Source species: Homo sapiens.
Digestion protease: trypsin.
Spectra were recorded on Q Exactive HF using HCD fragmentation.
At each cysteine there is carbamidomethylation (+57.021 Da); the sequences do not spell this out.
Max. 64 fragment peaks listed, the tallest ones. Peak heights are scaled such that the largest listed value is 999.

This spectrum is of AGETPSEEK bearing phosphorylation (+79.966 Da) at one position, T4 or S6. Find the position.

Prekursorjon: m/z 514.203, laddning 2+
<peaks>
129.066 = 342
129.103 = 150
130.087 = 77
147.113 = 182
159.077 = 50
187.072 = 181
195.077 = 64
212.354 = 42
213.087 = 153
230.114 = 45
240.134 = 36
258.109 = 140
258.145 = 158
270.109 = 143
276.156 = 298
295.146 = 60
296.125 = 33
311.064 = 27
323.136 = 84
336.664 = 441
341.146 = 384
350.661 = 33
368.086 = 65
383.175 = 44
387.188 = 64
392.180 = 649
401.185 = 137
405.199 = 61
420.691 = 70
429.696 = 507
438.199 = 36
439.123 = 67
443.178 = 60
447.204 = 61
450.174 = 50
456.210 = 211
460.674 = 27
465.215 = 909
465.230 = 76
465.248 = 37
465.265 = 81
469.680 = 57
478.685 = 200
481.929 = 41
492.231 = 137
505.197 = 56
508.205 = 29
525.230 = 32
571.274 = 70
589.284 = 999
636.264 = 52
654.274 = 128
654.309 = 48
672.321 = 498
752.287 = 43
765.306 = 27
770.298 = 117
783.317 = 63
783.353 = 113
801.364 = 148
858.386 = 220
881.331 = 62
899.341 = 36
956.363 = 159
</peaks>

The modification lies on T4, hence AGET(ph)PSEEK. T4 accounts for b4 at 439.123, y4 at 492.231 and y5 at 589.284, which S6 cannot do.

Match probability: 99%
What each peak is:
589.284  y5
465.215  prec-H3PO4++
429.696  y8-H3PO4++
672.321  y6-H3PO4
336.664  y6-H3PO4++
341.146  b4-H3PO4
129.066  b2
276.156  y2
858.386  y8-H3PO4
478.685  y8++
147.113  y1
187.072  internal-GE
956.363  y8
258.145  y2-H2O
129.103  y1-H2O
801.364  y7-H3PO4
258.109  b3
401.185  y7-H3PO4++
492.231  y4
654.274  b7-H3PO4
770.298  y6
130.087  y1-NH3
571.274  y5-H2O
439.123  b4
368.086  internal-GET(ph)
387.188  y3-H2O
783.317  b8-H3PO4
881.331  y7-H2O
405.199  y3
295.146  y5++
443.178  internal-PSEE
469.680  y8-H2O++
505.197  prec-H2O++
159.077  internal-GE-CO
450.174  y7++
230.114  a3
752.287  y6-H2O
438.199  b5-H3PO4
899.341  y7
525.230  b6-H3PO4
311.064  internal-ET(ph)